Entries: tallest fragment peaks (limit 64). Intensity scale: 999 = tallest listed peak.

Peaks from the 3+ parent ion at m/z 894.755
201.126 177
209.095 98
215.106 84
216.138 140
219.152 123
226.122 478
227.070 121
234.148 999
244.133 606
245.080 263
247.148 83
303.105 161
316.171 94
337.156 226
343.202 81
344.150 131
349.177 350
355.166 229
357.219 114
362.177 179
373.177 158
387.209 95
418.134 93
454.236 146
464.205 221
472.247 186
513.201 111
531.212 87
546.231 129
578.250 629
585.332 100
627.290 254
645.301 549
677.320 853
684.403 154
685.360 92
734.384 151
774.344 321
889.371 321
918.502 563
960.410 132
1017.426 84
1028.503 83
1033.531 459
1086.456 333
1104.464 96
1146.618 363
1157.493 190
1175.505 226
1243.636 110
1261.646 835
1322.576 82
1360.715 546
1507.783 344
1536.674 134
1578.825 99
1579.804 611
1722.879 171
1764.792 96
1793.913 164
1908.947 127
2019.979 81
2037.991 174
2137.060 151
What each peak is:
215.106: int VD
216.138: y2-H2O+
219.152: int FV-CO
227.070: int ED-H2O
234.148: y2+
244.133: int DK
245.080: int ED
247.148: int FV
303.105: b2+
343.202: int DKV
344.150: int VED
349.177: y3+
355.166: int EDK-H2O
357.219: int KVE
362.177: int FVD
373.177: int EDK
418.134: b3+
464.205: y4+
472.247: int EDKV
546.231: b4+
578.250: y5+
627.290: b5-H2O+
645.301: b5+
677.320: y6+
774.344: b6+
889.371: b7+
918.502: y8+
960.410: b8+
1017.426: b9+
1033.531: y9+
1086.456: b10-H2O+
1104.464: b10+
1146.618: y10+
1157.493: b11-H2O+
1175.505: b11+
1243.636: y11-H2O+
1261.646: y11+
1322.576: b12+
1360.715: y12+
1507.783: y13+
1536.674: b14+
1578.825: y14+
1722.879: y16+
1764.792: b16+
1793.913: y17+
1908.947: y18+
2019.979: y19-H2O+
2037.991: y19+
2137.060: y20+
Match: (ac)-MEDKVEDAGSAFVDLDKIVNDDSK (secure, 99%)
Modified residues: acetylation on the N-terminus
Calculated mass: 2681.2378 Da
Cleavages seen: 20 of 23
Protein's organism: Plasmodium falciparum
Precursor neutral mass: 2681.243 Da
Residues whose order the peaks leave open: M1-E2, K17-I18, S23-K24

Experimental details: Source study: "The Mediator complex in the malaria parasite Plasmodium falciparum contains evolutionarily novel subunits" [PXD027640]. The sample was prepared from Plasmodium falciparum 3D7. Sample details: strain: 3D7; genotype: PfMed31 HA-tagged; treatment: bait: PfMed31-HA. The peptides come from proteins digested with trypsin. The peptides were measured on Q Exactive.